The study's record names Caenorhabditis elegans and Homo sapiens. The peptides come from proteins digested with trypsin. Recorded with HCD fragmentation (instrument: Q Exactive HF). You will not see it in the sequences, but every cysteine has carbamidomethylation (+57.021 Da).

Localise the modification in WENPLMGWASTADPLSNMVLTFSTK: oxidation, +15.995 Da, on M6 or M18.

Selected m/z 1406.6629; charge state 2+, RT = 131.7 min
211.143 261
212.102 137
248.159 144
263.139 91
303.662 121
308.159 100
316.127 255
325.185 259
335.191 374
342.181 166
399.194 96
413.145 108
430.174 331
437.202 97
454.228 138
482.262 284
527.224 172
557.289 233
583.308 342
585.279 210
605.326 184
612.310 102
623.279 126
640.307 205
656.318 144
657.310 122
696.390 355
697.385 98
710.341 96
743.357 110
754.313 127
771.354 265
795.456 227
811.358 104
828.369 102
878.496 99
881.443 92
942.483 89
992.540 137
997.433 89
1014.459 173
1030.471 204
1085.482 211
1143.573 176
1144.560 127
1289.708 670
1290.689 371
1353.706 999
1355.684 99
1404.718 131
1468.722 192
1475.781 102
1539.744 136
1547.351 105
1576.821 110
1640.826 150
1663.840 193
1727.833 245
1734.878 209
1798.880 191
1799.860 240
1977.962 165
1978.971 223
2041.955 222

Localization to M18 is in line with b6 at 771.354, y12 at 1353.706 and y16 at 1727.833; localization to M6 is not. Answer: M18 (WENPLMGWASTADPLSNM(ox)VLTFSTK).

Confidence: very strong, 99%
Interpreted peaks: {"internal-PL": 211.143, "internal-NP": 212.102, "y2": 248.159, "b2": 316.127, "internal-NPL": 325.185, "y3": 335.191, "internal-PLM": 342.181, "b3-NH3": 413.145, "b3": 430.174, "internal-TFST": 437.202, "internal-ENPL": 454.228, "y4": 482.262, "b4": 527.224, "y5": 583.308, "internal-PLMGW": 585.279, "a5": 612.310, "b5-NH3": 623.279, "b5": 640.307, "internal-PLMGWA": 656.318, "y6": 696.390, "a6": 743.357, "b6-NH3": 754.313, "b6": 771.354, "y7": 795.456, "b7-NH3": 811.358, "b7": 828.369, "y8-CH4SO": 878.496, "y8": 942.483, "y9-CH4SO": 992.540, "b8-NH3": 997.433, "b8": 1014.459, "b9": 1085.482, "y10": 1143.573, "y12-CH4SO": 1289.708, "y12": 1353.706, "y13": 1468.722, "y14": 1539.744, "y15-CH4SO": 1576.821, "y15": 1640.826, "y16-CH4SO": 1663.840, "y16": 1727.833, "y17-CH4SO": 1734.878, "y17": 1798.880, "y19": 2041.955}